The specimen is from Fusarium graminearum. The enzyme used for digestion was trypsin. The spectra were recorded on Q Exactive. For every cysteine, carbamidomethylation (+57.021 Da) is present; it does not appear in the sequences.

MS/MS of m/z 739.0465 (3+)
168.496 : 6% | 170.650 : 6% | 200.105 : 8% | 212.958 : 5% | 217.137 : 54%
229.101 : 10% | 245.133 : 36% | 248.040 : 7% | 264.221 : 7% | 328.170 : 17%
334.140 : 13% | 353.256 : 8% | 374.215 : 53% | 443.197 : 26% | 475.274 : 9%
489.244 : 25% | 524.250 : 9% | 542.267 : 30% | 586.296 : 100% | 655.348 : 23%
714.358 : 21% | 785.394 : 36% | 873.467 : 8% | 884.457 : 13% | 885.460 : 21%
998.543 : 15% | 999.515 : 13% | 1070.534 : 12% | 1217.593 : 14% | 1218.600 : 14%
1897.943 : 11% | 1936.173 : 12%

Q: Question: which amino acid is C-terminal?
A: R, arginine.

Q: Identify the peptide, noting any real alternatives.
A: MIVPMVDVIFADVAQPDQAR
Confidence in the match: almost certain, 99%
Runners-up: none

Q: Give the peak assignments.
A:
200.11	internal AQ
217.14	a2
229.10	internal PM
245.13	b2
328.17	internal VPM
334.14	internal FAD
374.22	y3
443.20	internal PMVD
489.24	y4
542.27	internal PMVDV
586.30	y5
655.35	internal PMVDVI
714.36	y6
785.39	y7
884.46	y8
885.46	b8
998.54	b9
1070.53	y10
1217.59	y11
1218.60	y11+i

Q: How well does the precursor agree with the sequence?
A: Expected m/z 739.0465; deviation 0.0 ppm.

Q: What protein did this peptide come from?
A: rRNA 2'-O-methyltransferase fibrillarin (FUG_LOCUS512013, A0A2H3HP16, Gibberella zeae), residues 231 to 250.

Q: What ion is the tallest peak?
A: At m/z 586.296 the ion is y5, which denotes the last 5 residues (PDQAR), charge 1+.

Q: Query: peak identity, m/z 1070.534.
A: The ion at m/z 1070.534 is y10, corresponding to the last 10 residues (ADVAQPDQAR), charge 1+.